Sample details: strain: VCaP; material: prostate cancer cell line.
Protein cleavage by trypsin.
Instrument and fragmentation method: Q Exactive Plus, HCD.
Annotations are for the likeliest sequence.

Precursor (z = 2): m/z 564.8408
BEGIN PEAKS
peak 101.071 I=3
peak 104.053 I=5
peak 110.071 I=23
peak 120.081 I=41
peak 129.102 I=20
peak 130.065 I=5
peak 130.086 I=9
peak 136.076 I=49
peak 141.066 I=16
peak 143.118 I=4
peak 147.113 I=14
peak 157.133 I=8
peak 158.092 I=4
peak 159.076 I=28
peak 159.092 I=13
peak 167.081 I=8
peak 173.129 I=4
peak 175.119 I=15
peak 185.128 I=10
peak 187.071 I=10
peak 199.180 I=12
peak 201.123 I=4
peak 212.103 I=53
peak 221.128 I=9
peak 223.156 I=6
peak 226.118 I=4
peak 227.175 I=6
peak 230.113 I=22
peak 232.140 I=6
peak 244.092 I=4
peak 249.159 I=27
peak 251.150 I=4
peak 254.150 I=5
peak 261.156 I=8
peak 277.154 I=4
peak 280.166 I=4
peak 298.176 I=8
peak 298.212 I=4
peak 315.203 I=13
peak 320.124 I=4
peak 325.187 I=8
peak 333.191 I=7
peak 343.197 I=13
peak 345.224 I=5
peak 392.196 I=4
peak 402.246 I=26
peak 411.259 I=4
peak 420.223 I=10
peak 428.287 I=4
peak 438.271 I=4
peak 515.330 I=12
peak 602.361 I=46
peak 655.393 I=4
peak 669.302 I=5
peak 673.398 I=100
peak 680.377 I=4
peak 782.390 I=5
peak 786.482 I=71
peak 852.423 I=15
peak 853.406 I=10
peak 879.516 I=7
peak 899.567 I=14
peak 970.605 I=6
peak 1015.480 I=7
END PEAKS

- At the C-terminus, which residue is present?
  Arginine [R].

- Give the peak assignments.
  b2-H2O = 141.066, int AL-CO = 157.133, y1-NH3 = 158.092, b2 = 159.076, int SL-CO = 173.129, y1 = 175.119, int AL = 185.128, int LL-CO = 199.180, int SL = 201.123, b3-H2O = 212.103, int LL = 227.175, b3 = 230.113, y2 = 232.140, int ALL = 298.212, a4 = 315.203, b4-H2O = 325.187, b4 = 343.197, y3 = 345.224, y4 = 402.246, b5-H2O = 438.271, y5 = 515.330, y6 = 602.361, y7-H2O = 655.393, y7 = 673.398, y8 = 786.482, y9 = 899.567, y10 = 970.605

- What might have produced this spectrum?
  GTALLASLGLGR
Estimated confidence: firm, 99%